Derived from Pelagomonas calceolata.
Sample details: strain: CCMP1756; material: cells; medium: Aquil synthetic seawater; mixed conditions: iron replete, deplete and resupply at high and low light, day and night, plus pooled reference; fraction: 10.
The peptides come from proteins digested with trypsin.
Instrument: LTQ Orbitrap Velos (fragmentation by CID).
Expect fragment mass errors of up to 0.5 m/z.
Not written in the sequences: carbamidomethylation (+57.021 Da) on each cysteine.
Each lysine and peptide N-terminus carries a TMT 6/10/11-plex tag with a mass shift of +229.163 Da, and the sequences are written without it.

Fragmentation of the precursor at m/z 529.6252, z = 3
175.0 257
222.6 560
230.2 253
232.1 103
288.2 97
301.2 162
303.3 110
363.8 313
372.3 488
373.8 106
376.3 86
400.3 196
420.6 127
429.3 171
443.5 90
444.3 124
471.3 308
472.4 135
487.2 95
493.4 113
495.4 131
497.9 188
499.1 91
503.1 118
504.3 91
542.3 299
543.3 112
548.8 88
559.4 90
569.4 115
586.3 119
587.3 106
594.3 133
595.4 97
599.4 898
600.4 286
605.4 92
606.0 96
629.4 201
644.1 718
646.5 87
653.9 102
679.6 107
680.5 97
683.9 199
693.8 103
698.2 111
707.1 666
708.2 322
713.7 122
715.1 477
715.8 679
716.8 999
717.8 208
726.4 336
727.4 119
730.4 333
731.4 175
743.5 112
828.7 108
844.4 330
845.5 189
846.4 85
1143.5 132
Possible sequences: {"AVAAGMNPSDLRR": "very high, 99%"}
PTMs: only the fixed ones | Error: -1.5 ppm | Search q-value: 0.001 | Residues whose order the peaks leave open: P8-D10, L11-R12
Peak assignments: 175.0 -> y1 | 222.6 -> y3^2+ | 301.2 -> b1 | 372.3 -> a2 or y6^2+ | 400.3 -> b2 | 429.3 -> y7^2+ | 444.3 -> y3 | 471.3 -> b3 or b8^2+ | 542.3 -> b4 | 543.3 -> b4 isotope | 594.3 -> y11^2+ | 599.4 -> b5 | 600.4 -> b5 isotope | 644.1 -> y12^2+ | 707.1 -> b12^2+ | 730.4 -> b6 | 731.4 -> b6 isotope | 743.5 -> y6 | 844.4 -> b7 | 845.5 -> b7 isotope | 1143.5 -> b10